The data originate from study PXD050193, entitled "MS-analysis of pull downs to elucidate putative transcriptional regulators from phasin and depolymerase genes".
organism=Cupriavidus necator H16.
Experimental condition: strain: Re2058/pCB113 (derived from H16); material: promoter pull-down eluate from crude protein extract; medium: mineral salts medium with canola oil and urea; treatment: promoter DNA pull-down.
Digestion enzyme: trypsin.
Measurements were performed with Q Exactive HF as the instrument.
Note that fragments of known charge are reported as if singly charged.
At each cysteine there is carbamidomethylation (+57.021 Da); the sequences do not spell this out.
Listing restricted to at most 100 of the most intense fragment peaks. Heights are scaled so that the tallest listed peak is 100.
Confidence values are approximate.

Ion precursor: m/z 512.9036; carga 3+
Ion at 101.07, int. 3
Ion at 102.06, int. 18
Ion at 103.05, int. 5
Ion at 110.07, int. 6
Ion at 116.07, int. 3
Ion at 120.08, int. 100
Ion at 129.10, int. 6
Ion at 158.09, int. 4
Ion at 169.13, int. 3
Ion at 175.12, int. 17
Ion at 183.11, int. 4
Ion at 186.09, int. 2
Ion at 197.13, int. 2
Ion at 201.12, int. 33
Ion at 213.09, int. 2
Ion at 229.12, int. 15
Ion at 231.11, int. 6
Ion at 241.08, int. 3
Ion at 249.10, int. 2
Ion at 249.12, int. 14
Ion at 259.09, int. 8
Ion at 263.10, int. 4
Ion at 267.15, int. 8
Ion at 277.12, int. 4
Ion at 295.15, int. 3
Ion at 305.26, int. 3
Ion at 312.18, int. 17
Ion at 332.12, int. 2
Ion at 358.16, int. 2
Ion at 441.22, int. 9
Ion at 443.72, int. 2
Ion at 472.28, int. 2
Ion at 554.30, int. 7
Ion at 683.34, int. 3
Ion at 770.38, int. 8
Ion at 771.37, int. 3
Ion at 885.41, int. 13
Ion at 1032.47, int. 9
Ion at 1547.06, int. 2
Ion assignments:
mz,ion
175.12,y(1)
312.18,y(2)
441.22,y(3)
554.30,y(4)
683.34,y(5)
770.38,y(6)
885.41,y(7)
1032.47,y(8)
229.12,b(2)
358.16,b(3)
158.09,y(1)-NH3
295.15,y(2)-NH3
201.12,a(2)
249.12,internal EF-CO
263.10,internal FD
277.12,internal EF
102.06,E immonium
110.07,H immonium
120.08,F immonium
Proposed peptides:
  VEEFFDSEIEHR [high]
Modified residues: none
Explained intensity: 80%
Protein: Ferric uptake regulation protein (fur, Q0K703)
Residues: 98-109
Protein's organism: Cupriavidus necator
Precursor neutral mass: 1535.689 Da
Order taken from the database: V1-E2